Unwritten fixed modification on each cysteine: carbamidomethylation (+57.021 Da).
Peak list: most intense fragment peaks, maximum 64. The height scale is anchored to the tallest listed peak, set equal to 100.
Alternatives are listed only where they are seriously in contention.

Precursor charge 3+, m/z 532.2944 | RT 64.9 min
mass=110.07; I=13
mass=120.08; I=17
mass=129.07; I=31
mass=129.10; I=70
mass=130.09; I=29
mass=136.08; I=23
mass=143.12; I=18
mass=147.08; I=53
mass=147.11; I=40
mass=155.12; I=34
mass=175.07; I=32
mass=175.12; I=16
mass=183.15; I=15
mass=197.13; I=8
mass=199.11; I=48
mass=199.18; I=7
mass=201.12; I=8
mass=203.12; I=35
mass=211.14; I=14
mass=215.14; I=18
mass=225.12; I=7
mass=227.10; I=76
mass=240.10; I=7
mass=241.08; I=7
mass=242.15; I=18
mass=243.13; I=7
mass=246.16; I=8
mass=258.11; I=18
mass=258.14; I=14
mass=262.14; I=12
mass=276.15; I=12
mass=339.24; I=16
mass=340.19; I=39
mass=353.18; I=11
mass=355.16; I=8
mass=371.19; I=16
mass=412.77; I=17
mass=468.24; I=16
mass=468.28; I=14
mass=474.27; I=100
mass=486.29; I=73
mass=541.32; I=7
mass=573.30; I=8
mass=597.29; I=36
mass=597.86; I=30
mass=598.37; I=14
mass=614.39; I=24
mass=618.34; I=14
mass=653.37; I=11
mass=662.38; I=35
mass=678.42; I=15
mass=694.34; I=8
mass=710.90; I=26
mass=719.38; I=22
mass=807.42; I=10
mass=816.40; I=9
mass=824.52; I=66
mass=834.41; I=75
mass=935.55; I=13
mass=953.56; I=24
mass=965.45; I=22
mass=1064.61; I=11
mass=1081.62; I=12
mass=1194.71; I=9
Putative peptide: SSPEIQEPIKPLEK (99%)
Modifications: none | Precursor mass error: -0.0 ppm | Cleavages seen: 10 of 13 | Source protein: RAB11-binding protein RELCH (Relch, Q148V7) | Position in protein: 243-256 | Observed mass: 1593.861 Da | Order not fixed by the main ion series: P8-I9, P11-L12
Labelled peaks:
129.10  y1-H2O
130.09  y1-NH3
147.08  a2
147.11  y1
175.07  b2
258.14  y2-H2O
276.15  y2
339.24  internal PIK
340.19  internal PEI
353.18  internal EIQ-H2O
355.16  internal QEP
371.19  internal EIQ
412.77  y7++
468.24  internal PEIQ
468.28  y4-H2O
474.27  y12+++
486.29  y4
541.32  y9++
597.29  internal PEIQE
597.86  y10++
614.39  y5
653.37  y11-H2O++
662.38  y11++
678.42  internal PIKPLE
694.34  internal PEIQEP
710.90  y12++
824.52  y7
935.55  y8-H2O
953.56  y8
1081.62  y9
1194.71  y10

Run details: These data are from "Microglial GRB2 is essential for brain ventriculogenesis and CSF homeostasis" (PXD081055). Biological source: Mus musculus. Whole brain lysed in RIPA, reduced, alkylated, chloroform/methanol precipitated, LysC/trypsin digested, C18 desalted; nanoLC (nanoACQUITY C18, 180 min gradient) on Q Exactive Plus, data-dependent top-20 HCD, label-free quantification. Recorded for this sample: material: whole brain; genotype: wild type (Grb2 fl/fl control). Digestion protease: trypsin. Data were collected with HCD fragmentation on Q Exactive Plus.